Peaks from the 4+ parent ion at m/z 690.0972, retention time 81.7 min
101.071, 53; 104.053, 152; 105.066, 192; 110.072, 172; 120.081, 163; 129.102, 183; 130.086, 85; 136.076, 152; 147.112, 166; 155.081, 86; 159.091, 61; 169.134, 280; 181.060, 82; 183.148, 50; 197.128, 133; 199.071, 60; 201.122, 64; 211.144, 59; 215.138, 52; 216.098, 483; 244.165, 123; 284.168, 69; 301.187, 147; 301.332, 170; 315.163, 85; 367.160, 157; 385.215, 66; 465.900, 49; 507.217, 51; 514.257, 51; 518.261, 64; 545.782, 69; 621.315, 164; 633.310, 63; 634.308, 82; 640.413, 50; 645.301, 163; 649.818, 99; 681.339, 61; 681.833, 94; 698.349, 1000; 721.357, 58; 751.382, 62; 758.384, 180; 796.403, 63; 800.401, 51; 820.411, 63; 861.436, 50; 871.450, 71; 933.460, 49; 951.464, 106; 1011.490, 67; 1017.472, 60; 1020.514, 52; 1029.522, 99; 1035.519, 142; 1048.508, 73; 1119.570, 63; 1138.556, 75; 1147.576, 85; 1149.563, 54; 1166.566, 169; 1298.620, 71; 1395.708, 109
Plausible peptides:
- SQVSIRYNSMPVPGPN(+0.98)GTILMETHK, probability 95%
Modifications: deamidation on N16
Formula: C119H193N33O38S2
Taxon: Mus musculus
Neutral mass: 2756.360 Da
Fragment annotation: 698.349 [y13^2], 216.098 [b2], 169.134 [int PV-CO], 129.102 [y1-H2O], 758.384 [y6], 110.072 [imm. H], 1166.566 [b10], 147.112 [y1], 621.315 [y11^2], 645.301 [y5], 367.160 [int PGPN(+0.98)], 136.076 [imm. Y], 104.053 [imm. M], 1035.519 [b9], 197.128 [int PV], 1395.708 [y13], 649.818 [y12^2], 1029.522 [y9], 681.833 [b12^2], 155.081 [int PG], 130.086 [y1-NH3], 315.163 [b3], 1138.556 [a10], 1048.508 [b20-NH3^2], 871.450 [y7], 1298.620 [y12], 284.168 [y2], 385.215 [y3], 201.122 [int SI], 518.261 [b9^2], 796.403 [y15^2], 199.071 [b2-NH3], 721.357 [b13-H2O^2], 101.071 [imm. Q], 215.138 [int TI], 514.257 [y4], 465.900 [y13^3]

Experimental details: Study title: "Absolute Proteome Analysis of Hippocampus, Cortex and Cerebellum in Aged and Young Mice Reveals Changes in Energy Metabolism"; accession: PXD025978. The sample derives from Mus musculus. Sample conditions: strain: C57BL/10J; extract: SDS lysate, MED FASP LysC and trypsin digest. enzyme=trypsin. Run on Q Exactive HF, fragmented with HCD.